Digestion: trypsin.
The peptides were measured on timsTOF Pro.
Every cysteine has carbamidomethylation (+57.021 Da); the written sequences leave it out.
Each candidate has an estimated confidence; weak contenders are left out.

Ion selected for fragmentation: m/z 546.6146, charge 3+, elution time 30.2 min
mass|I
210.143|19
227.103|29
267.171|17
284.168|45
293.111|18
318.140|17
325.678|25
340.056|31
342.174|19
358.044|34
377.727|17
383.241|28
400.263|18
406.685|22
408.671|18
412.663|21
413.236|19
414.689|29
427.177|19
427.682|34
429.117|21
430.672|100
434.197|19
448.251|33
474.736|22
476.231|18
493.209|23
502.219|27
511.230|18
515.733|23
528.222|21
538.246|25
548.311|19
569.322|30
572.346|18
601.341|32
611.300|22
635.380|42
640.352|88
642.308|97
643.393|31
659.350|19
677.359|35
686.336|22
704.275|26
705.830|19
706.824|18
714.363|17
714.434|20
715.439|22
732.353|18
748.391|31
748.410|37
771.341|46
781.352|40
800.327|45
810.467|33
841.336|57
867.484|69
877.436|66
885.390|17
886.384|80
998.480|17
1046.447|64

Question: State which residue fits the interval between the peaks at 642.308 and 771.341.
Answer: Gap of 129.033 observed, consistent with residue mass 129.043 for glutamate (E).

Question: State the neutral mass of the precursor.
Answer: 1636.822 Da, i.e. (m/z − 1.00728) × 3.

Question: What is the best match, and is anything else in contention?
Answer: RICDPEGGLAWVHK
Probability correct: 0.99

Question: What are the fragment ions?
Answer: y2 = 284.168, y3 = 383.241, b7^2 = 414.689, b8-H2O^2 = 434.197, b4-NH3 = 528.222, y4 = 569.322, y5 = 640.352, b5 = 642.308, y13-H2O^2 = 732.353, b6 = 771.341, y7 = 810.467, y8 = 867.484, b8 = 885.390, b9 = 998.480

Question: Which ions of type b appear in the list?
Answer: b5, b6, b7, b8 and b9.

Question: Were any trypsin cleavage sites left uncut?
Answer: 1 in total, after R1.

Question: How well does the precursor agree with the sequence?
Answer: m/z (calc) = 546.6121; error = +4.6 ppm.